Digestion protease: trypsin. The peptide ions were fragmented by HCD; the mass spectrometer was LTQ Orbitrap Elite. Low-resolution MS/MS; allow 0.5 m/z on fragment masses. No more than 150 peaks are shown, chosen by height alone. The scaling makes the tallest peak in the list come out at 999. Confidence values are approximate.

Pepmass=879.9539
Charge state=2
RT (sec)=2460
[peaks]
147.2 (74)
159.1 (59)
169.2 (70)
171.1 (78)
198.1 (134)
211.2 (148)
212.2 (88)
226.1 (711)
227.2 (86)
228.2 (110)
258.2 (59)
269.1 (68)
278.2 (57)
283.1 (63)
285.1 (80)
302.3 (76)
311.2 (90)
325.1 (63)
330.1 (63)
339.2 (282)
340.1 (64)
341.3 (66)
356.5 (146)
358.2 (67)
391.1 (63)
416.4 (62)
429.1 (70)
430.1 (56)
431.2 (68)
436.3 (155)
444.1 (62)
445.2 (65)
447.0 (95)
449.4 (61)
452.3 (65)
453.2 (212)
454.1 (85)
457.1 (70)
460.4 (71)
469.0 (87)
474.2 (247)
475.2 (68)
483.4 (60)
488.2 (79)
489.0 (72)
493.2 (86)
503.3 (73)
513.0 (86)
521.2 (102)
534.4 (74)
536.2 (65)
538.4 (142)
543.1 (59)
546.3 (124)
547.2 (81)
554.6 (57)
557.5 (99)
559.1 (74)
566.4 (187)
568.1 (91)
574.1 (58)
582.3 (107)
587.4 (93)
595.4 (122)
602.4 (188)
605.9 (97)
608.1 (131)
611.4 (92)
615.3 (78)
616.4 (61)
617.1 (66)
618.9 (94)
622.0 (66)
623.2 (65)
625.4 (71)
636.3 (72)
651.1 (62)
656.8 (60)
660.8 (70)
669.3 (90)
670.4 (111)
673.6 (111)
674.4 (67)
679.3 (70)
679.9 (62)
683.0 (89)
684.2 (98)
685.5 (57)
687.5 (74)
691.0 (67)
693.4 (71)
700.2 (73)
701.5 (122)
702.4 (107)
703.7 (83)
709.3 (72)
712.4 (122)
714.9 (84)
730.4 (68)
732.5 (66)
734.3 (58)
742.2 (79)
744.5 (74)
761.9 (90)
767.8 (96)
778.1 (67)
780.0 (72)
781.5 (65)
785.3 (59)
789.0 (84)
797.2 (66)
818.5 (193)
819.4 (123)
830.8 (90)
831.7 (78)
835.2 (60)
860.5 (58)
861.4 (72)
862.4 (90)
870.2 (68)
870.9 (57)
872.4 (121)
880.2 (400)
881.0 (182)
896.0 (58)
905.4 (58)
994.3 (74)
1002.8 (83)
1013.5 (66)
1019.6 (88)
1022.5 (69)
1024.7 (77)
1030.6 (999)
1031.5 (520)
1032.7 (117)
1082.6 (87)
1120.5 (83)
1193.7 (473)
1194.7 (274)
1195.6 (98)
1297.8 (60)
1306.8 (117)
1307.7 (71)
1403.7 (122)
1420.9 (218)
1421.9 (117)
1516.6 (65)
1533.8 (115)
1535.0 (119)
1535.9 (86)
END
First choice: PQLNLYPDTDSVQLR
Posterior probability: 0.99
Molecular formula: C77H123N21O26
Monoisotopic mass: 1757.8948 Da
Intensity explained: 36%
Bond coverage: 8 of 14
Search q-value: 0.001
Organism: Ruminiclostridium cellulolyticum
Termini: one end was not made by the enzyme
Assigned peaks:
- a2, 198.1
- b2, 226.1
- a3, 311.2
- b3, 339.2
- y3, 416.4
- b4-17, 436.3
- b4, 453.2
- b4 iso1, 454.1
- a5, 538.4
- b5, 566.4
- y5, 602.4
- a6, 701.5
- b6-17, 712.4
- y7, 818.5
- y7 iso1, 819.4
- y9-17, 1013.5
- y9, 1030.6
- y9 iso1, 1031.5
- y10, 1193.7
- y10 iso1, 1194.7
- y11, 1306.8
- y11 iso1, 1307.7
- y12-17, 1403.7
- y12, 1420.9
- y12 iso1, 1421.9
- y13, 1533.8